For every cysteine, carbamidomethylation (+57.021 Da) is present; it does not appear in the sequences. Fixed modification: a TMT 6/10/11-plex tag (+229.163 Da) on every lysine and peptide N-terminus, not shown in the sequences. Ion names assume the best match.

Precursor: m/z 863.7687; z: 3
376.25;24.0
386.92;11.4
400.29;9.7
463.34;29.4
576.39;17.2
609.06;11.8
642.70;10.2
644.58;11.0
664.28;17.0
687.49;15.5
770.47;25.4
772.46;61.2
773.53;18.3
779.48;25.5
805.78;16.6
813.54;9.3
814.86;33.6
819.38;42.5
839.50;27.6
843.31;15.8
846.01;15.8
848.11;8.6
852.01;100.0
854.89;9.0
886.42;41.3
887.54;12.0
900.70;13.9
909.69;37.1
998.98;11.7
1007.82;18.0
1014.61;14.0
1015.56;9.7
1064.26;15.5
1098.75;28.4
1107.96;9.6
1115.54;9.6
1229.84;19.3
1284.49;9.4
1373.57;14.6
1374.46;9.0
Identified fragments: 376.25 (y(1)+), 386.92 (y(5)++), 463.34 (y(2)+), 576.39 (y(3)+), 609.06 (y(9)++), 644.58 (y(10)++), 664.28 (b(4)+), 687.49 (b(11)++), 772.46 (y(5)+), 773.53 (y(5)+ isotope), 813.54 (y(14)-H3PO4++), 843.31 (b(14)-H2O++), 852.01 (b(14)++), 886.42 (y(6)+), 887.54 (y(6)+ isotope), 909.69 (b(15)++), 1007.82 (b(17)++), 1014.61 (y(7)+), 1015.56 (y(7)+ isotope), 1064.26 (b(18)++), 1107.96 (b(19)++), 1115.54 (y(8)+), 1284.49 (b(10)-H2O+), 1373.57 (b(11)+), 1374.46 (b(11)+ isotope)
Suggested sequence: AS[Phospho]PVTTS[Phospho]PTAATTQNPVLSK (confidence 75%); or AS[Phospho]PVTTSPT[Phospho]AATTQNPVLSK (confidence 5%); or AS[Phospho]PVTT[Phospho]SPTAATTQNPVLSK (confidence 5%)
Same sequence; the site is what is uncertain.

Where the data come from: The material is from Homo sapiens. The sample: strain: HEK293T; material: cells; extract: phosphopeptide enrichment (Fe-NTA); fraction: 5. Proteins were cut into peptides with trypsin. Instrument used: Orbitrap Fusion Lumos. Fragmentation used: CID. Fragment tolerance: 0.5 m/z.